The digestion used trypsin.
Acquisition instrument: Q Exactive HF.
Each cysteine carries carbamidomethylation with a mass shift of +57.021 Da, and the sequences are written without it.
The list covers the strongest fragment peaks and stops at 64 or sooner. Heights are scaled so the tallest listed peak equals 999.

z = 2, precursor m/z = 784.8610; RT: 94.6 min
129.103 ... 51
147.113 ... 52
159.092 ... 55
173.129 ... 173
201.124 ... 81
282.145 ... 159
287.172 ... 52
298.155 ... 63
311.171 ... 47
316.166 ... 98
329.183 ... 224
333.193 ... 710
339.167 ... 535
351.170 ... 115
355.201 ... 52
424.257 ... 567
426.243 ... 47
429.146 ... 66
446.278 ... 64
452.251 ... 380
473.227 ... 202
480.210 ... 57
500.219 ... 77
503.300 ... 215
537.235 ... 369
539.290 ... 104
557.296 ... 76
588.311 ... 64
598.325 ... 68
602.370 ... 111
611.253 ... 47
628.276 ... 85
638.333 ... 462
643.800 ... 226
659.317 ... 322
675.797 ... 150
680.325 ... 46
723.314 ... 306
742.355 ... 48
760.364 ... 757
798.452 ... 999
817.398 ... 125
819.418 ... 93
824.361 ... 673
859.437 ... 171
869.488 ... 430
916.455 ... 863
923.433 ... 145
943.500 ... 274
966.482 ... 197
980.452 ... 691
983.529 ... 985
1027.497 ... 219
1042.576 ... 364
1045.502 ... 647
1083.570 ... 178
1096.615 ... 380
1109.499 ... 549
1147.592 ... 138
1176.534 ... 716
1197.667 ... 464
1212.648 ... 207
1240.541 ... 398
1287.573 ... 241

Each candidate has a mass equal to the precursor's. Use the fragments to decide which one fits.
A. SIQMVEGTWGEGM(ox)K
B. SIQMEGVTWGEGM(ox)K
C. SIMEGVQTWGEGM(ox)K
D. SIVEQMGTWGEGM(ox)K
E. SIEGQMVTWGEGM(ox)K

B. Matched b and y ions: 10 for A, 12 for B, 7 for C, 8 for D and 8 for E.

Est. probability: 99%
Ion assignments:
* 147.113 = y1
* 351.170 = y3
* 480.210 = y4
* 537.235 = y5
* 723.314 = y6
* 824.361 = y7
* 923.433 = y8
* 980.452 = y9
* 1109.499 = y10
* 1240.541 = y11
* 201.124 = b2
* 329.183 = b3
* 129.103 = y1-H2O
* 287.172 = y3-CH4SO
* 659.317 = y6-CH4SO
* 760.364 = y7-CH4SO
* 859.437 = y8-CH4SO
* 916.455 = y9-CH4SO
* 1045.502 = y10-CH4SO
* 1176.534 = y11-CH4SO
* 675.797 = y12-H2O++
* 311.171 = b3-H2O
* 628.276 = b6-H2O
* 173.129 = a2
* 159.092 = immonium W
Further peaks fit a co-eluting peptide: ATPTTLNAPIDLQGR/2 at m/z 784.43, with y5 588.311, y7 798.452, y8 869.488, y9 983.529, y10 1096.615, y11 1197.667